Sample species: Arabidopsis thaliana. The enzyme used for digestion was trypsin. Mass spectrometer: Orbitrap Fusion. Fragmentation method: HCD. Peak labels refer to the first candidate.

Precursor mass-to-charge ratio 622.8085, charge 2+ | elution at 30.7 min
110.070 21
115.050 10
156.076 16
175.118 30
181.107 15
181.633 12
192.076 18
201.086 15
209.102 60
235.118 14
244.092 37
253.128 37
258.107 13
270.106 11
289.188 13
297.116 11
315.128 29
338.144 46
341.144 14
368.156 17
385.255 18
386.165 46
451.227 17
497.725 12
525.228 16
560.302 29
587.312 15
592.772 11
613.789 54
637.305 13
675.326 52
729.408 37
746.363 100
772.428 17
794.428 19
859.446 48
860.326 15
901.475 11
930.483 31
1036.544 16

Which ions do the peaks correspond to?
746.363 is y8 | 675.326 is y7 | 859.446 is y9 | 386.165 is b5 | 244.092 is b3 | 930.483 is y10 | 560.302 is y6 | 315.128 is b4 | 368.156 is b5-H2O | 201.086 is internal-EA | 258.107 is internal-GEA | 289.188 is y3 | 297.116 is b4-H2O | 115.050 is b2

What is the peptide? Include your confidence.
GGEAAIAN(deam)GVDAAK (99%)

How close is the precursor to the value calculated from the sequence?
By calculation the m/z is 622.8095, which means an error of -1.6 ppm.

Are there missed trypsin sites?
No.